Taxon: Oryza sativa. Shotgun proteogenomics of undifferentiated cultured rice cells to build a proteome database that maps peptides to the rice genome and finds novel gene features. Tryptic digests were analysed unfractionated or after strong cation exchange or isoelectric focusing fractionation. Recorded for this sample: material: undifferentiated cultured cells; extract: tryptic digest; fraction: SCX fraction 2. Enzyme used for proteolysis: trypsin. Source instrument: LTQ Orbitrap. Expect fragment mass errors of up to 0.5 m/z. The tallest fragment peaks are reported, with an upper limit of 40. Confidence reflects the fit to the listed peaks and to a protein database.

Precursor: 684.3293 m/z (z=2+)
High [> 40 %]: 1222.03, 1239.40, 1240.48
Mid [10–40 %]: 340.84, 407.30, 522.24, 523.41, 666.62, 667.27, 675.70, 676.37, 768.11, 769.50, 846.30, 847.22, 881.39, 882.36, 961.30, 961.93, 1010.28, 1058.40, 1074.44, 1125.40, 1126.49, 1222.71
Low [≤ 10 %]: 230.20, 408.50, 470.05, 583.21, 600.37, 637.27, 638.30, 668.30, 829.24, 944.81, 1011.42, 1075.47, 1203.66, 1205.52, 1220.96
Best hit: KNDELMDDLFK (almost certain, 99%)
Monoisotopic mass: 1366.6439 Da | Mass error: +0.1 ppm | Cleavages seen: 9 of 10 | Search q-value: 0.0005 | From protein: Os12g0502200 protein (LOC_Os12g31800, Q2QQ97) | Residues: 236-246 | Neutral mass: 1366.644 Da | Residues whose order the peaks leave open: F10-K11
Fragment assignments: y3 (407.30); y4 (522.24); y5 (637.27); y7 (881.39); y8 (1010.28); y9 (1125.40); y10 (1239.40); b5 (600.37); b7 (846.30); b8 (961.30); b9 (1074.44); b4-NH3 (470.05); b5-NH3 (583.21); b7-NH3 (829.24); precursor-H2O 2+ (675.70); y3 M+1 (408.50); y4 M+1 (523.41); b7 M+1 (847.22); y8 M+1 (1011.42); b9 M+1 (1075.47); y9 M+1 (1126.49); y10 M+1 (1240.48)